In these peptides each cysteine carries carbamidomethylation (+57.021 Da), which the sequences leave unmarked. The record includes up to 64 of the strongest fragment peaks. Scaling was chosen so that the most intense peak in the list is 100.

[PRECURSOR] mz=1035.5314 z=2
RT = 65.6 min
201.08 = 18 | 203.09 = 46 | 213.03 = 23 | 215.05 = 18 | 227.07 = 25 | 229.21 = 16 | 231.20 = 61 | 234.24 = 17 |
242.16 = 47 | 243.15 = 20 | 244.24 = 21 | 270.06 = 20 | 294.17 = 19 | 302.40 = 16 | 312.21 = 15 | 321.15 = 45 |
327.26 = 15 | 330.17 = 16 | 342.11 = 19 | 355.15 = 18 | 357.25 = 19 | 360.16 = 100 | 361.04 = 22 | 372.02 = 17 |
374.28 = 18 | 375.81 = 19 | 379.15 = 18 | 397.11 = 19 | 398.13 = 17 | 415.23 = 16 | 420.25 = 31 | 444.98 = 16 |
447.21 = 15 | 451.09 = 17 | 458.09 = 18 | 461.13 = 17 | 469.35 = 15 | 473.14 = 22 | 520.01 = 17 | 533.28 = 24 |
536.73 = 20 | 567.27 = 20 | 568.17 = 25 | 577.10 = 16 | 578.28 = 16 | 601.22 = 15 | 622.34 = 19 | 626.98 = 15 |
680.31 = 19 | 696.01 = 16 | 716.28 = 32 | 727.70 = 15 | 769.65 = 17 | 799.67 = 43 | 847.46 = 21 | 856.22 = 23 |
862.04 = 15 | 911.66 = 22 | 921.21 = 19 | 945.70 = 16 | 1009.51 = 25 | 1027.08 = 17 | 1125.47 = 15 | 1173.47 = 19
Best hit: MVEIKDMVDTVEFLVSSK (firm)
Elemental formula: C91H152N20O30S2
Calculated monoisotopic mass: 2069.0425 Da
Matched intensity: 40%
Organism: Bacillus subtilis
Precursor neutral mass: 2069.048 Da
Residues the ladder does not order: M1-V2, V8-D9, T10-E12, S17-K18
Annotation: 203.09: a_2 | 213.03: b_2-H2O | 231.20: b_2 | 234.24: y_2 | 321.15: y_3 | 342.11: b_3-H2O | 360.16: b_3 | 361.04: b_3 M+1 | 420.25: y_4 | 473.14: b_4 | 533.28: y_5 | 601.22: b_5 | 680.31: y_6 | 716.28: b_6 | 799.67: y_14++ | 847.46: b_7 | 1009.51: y_9

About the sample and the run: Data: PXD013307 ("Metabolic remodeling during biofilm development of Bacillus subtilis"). Taxonomy: Bacillus subtilis subsp. subtilis NCIB 3610 = ATCC 6051 = DSM 10. The sample: strain: NCIB 3610; material: pellicle biofilm cells; time: 32 h. The proteins underwent trypsin digestion. Fragmented using HCD. The fragment scans are low resolution (about ±0.5 m/z).